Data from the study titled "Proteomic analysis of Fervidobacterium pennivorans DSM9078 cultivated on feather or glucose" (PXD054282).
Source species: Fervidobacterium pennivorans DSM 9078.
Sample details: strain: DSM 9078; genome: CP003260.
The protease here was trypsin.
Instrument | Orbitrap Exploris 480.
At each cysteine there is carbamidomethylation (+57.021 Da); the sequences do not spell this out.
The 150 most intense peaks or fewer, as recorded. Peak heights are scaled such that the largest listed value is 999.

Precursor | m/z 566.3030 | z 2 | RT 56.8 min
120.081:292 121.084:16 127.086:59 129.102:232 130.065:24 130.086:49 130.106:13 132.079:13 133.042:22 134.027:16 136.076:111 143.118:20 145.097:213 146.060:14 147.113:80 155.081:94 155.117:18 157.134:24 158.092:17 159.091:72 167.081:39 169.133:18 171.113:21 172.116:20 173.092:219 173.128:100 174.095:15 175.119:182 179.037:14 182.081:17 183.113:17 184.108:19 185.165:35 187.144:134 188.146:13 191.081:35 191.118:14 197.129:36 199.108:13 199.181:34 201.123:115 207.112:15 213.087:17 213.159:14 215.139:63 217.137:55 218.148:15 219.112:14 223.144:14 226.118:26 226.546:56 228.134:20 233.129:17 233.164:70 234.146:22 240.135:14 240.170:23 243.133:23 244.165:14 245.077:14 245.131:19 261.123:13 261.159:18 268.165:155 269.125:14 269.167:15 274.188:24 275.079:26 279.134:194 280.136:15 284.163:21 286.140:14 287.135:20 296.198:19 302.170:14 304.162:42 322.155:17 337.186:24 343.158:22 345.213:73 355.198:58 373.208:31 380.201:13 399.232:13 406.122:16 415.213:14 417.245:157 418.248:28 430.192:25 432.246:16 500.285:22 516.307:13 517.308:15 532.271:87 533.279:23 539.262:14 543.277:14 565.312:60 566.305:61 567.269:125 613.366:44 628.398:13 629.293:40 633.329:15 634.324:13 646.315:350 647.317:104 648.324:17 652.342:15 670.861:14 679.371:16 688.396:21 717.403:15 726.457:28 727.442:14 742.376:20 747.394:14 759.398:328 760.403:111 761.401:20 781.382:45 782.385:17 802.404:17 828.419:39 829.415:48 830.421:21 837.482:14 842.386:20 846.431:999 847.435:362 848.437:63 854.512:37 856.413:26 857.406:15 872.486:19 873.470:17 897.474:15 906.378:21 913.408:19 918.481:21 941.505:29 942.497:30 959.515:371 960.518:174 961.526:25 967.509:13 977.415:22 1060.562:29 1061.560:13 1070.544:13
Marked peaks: y1 (175.119); y2 (304.162); y3 (417.245); y4 (532.271); y5 (646.315); y6 (759.398); y6(2+) (380.201); y7 (846.431); y8 (959.515); y9 (1060.562); b2 (173.092); b4 (373.208); y1-17 (158.092); y2-17 (287.135); y3-18 (399.232); y5-17 (629.293); y6-17 (742.376); y7-18 (828.419); y8-18 (941.505); b2-18 (155.081); b3-18 (268.165); b4-18 (355.198); a2 (145.097); a4 (345.213); precursor(2+) (566.305); int. LS-28 (173.128); int. LS-18 (183.113); int. TL-28 (187.144); int. TL-18 (197.129); int. LS (201.123); int. TL (215.139); int. LN (228.134); int. IE (243.133); int. TLS (302.170); int. LND (343.158); int. SLND (430.192); b2 isotope (174.095); int. TL-28 isotope (188.146); b3-18 isotope (269.167); y3 isotope (418.248); y4 isotope (533.279); y5 isotope (647.317); y5 2nd isotope (648.324); y6 isotope (760.403); y6 2nd isotope (761.401); y7 isotope (847.435); y7 2nd isotope (848.437); y8 isotope (960.518); y8 2nd isotope (961.526); y9 isotope (1061.560)
Candidate: ATLSLNDIER (99%)
Modified residues: none; Chemical formula: C47H82N14O18; Calculated monoisotopic mass: 1130.5932 Da; Mass error: -1.5 ppm; Explained intensity: 62%; Bond coverage: 9 of 9; Organism: Fervidobacterium pennivorans; Order not shown by the fragments: none